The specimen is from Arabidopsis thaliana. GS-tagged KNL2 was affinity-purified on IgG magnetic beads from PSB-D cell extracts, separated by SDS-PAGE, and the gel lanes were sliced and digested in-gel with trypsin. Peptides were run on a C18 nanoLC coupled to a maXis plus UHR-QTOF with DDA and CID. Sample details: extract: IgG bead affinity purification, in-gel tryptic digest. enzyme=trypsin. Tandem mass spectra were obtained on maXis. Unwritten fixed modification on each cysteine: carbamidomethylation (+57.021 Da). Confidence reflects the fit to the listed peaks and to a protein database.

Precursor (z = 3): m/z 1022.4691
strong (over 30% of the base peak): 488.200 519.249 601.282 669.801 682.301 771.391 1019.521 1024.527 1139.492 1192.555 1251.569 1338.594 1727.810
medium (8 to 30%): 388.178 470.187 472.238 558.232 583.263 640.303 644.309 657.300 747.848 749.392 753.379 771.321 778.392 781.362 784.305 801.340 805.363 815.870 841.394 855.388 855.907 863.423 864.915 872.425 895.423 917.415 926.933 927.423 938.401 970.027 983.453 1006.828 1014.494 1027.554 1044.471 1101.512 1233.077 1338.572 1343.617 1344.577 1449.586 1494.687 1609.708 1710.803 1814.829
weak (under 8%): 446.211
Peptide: EETQIGLTDNNQIDGVSGGNQNVYQEDK - near certain, 99%
Modifications: none
Formula: C125H197N37O53
Calculated monoisotopic mass: 3064.3857 Da
Precursor mass error: -0.1 ppm
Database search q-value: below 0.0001
Precursor neutral mass: 3064.385 Da
Order not fixed by the main ion series: E1-Q4, G6-L7, D9-N10, N11-Q12, G15-V16, G18-Q21, Q25-K28
Peak labels:
  470.187 b4-H2O+
  472.238 int(ETQI)
  488.200 b4+
  519.249 y4+
  583.263 b5-H2O+
  601.282 b5+
  640.303 b6-H2O+
  669.801 y12++
  682.301 y5+
  747.848 y14++
  753.379 b7-H2O+
  771.391 b7+
  781.362 y6+
  805.363 y15++
  872.425 b8+
  895.423 y7+
  917.415 y17-NH3++
  1101.512 b10+
  1139.492 y21-NH3++
  1233.077 y23++
  1251.569 y11+
  1338.594 y12+
  1343.617 b12+
  1494.687 y14+
  1609.708 y15+
  1710.803 b16-NH3+
  1727.810 b16+
  1814.829 b17+